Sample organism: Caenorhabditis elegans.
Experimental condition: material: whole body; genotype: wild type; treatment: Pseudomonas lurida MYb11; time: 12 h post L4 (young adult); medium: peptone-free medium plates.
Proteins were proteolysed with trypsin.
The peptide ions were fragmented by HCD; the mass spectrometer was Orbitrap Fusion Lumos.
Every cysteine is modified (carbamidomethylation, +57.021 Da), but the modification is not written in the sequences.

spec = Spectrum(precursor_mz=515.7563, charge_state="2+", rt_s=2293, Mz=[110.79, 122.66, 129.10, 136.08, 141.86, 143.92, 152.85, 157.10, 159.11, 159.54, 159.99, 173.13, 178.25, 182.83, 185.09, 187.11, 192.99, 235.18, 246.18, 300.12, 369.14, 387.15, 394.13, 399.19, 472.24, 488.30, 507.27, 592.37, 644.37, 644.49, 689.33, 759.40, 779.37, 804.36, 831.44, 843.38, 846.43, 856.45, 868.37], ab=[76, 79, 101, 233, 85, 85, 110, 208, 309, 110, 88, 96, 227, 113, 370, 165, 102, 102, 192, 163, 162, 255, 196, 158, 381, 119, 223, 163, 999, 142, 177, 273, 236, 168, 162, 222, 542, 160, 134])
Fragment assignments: 246.18: y2 +VK, 644.37: y6, 759.40: y7 +D, 846.43: y8 +S, 472.24: y9²⁺ +P, 185.09: b2 +SP, 387.15: b4 +SD, 129.10: y1-H2O, 369.14: b4-H2O, 157.10: a2, 300.12: int PSD, 399.19: int PTAE
Putative IDs:
  SPSDPTAEVK	0.99
Elemental formula: C43H71N11O18; Monoisotopic mass: 1029.4979 Da; Mass error: +0.2 ppm; Backbone bonds with an ion: 5 of 9; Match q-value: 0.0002; Protein match: Choline kinase B2 (ckb-2, P46559); Location: 297-306; Organism: Caenorhabditis elegans; Order not fixed by the main ion series: P5-E8, V9-K10